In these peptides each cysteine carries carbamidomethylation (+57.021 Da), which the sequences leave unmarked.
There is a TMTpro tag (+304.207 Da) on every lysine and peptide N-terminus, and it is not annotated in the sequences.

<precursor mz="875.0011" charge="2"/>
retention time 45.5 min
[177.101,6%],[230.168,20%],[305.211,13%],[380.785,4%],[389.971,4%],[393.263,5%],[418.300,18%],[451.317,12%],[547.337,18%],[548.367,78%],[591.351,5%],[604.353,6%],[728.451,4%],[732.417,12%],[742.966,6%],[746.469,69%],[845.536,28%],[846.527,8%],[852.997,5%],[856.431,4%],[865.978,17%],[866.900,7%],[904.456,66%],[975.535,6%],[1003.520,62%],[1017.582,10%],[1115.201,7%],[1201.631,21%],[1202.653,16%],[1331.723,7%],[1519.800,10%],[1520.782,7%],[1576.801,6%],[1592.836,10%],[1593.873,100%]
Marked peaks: 305.211: cleaved tag | 418.300: b1 | 451.317: y1 | 547.337: b2 | 548.367: y2 | 604.353: b3 | 728.451: y4-H2O | 732.417: b4 | 746.469: y4 | 845.536: y5 | 865.978: precursor-H2O++ | 904.456: b6 | 975.535: a7 | 1003.520: b7 | 1017.582: y7 | 1201.631: b9 | 1202.653: y9 | 1331.723: y10
Best hit: LEGQGDVPTPK (99%)
Modifications: only the fixed ones | Formula: C65[13C]14H131N15[15N]4O24 | Calculated monoisotopic mass: 1747.9965 Da | Mass error: -5.1 ppm | Intensity explained: 68% | Backbone bonds with an ion: 8 of 10 | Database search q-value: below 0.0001 | From protein: Protein SGT1 homolog (SUGT1, Q9Y2Z0) | Position in protein: 257-267 | Protein's organism: Homo sapiens

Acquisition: Species in the dataset: Homo sapiens and Bos taurus. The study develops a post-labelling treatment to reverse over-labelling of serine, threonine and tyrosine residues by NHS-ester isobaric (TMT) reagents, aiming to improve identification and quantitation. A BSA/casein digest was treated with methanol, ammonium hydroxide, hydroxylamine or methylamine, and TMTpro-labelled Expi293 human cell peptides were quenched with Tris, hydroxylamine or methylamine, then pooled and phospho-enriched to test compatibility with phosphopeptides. Sample conditions: strain: Expi293; material: cell line tryptic peptides; treatment: Tris quench. The proteins underwent trypsin digestion. Mass spectrometer Orbitrap Ascend, fragmentation HCD.